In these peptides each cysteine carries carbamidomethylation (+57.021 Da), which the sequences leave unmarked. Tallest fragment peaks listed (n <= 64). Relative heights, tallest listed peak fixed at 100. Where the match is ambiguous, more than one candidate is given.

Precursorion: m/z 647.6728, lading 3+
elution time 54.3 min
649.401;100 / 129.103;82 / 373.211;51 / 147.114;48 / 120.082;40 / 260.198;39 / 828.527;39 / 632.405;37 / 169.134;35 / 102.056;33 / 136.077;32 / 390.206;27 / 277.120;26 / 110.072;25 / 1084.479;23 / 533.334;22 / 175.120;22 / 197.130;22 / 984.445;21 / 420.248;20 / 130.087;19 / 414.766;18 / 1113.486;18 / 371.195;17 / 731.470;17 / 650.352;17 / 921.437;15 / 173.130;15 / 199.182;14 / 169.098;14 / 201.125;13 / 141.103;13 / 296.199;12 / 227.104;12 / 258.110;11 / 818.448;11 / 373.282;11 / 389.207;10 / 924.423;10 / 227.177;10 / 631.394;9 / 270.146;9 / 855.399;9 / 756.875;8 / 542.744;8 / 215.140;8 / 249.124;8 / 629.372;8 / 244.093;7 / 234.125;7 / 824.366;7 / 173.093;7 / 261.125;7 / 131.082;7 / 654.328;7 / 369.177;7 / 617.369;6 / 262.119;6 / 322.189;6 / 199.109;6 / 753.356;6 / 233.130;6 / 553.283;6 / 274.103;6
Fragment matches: 147.11 is y1, 420.25 is y4, 533.33 is y5, 632.41 is y6, 731.47 is y7, 828.53 is y8, 414.77 is y8^2, 201.13 is b2, 553.28 is b5, 654.33 is b6, 855.40 is b9, 984.45 is b10, 1113.49 is b11, 129.10 is y1-H2O, 130.09 is y1-NH3, 173.13 is a2, 244.09 is int. GGE, 296.20 is int. PVV, 102.06 is imm(E), 110.07 is imm(H)
Best candidate: LSTNHTSGGEEPVVLSSVK, confident, 99%
Chemical formula: C82H137N23O31; Calculated monoisotopic mass: 1939.9851 Da; Error: +5.9 ppm; Matched intensity: 39%; Backbone bonds with an ion: 11 of 18; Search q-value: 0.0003; Precursor neutral mass: 1939.997 Da; Order not shown by the fragments: L1-S2, T3-H5, S7-G9, S16-V18

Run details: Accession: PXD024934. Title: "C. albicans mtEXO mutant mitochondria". This one is from Candida albicans. The sample: material: isolated mitochondria; extract: FASP trypsin digest. The protease used was trypsin. MS2 spectra: HCD, acquired on LTQ Orbitrap Elite.